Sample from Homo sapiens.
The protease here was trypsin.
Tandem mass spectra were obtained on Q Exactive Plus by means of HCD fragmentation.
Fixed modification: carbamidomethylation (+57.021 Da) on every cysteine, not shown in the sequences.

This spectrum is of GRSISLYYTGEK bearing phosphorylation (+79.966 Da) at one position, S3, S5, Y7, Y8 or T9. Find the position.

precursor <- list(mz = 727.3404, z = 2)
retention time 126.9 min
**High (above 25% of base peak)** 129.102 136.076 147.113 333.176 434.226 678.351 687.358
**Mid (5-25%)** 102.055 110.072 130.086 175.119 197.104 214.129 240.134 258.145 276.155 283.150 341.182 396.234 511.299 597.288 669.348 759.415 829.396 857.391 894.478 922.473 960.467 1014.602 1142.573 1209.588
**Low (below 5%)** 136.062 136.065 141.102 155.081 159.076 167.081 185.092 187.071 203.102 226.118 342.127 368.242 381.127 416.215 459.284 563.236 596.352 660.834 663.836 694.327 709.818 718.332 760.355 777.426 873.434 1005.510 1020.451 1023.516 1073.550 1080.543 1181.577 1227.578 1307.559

Putting the modification on S3 matches b3 at 381.127, y8 at 960.467 and y9 at 1073.550; putting it on S5 does not. When tested against y6 at 760.355, y8 at 960.467 and y9 at 1073.550, the placement at S3 holds and the placement at Y7 does not. y5 at 597.288, b7 at 857.391 and y8 at 960.467 can be matched with the modification on S3, but not with it on Y8. The modification lies on S3, hence GRS(ph)ISLYYTGEK.

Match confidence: 99%
Matched peaks:
147.113,y1
276.155,y2
333.176,y3
434.226,y4
597.288,y5
760.355,y6
873.434,y7
960.467,y8
1073.550,y9
214.129,b2
381.127,b3
694.327,b6
857.391,b7
1020.451,b8
1307.559,b11
129.102,y1-H2O
130.086,y1-NH3
258.145,y2-H2O
416.215,y4-H2O
1142.573,y10-H3PO4
197.104,b2-NH3
283.150,b3-H3PO4
396.234,b4-H3PO4
563.236,b5-H2O
596.352,b6-H3PO4
759.415,b7-H3PO4
922.473,b8-H3PO4
1023.516,b9-H3PO4
1080.543,b10-H3PO4
1209.588,b11-H3PO4
829.396,a7
678.351,prec-H3PO4 2+
718.332,prec-H2O 2+
159.076,internal TG
187.071,internal GE
102.055,immonium E
136.076,immonium Y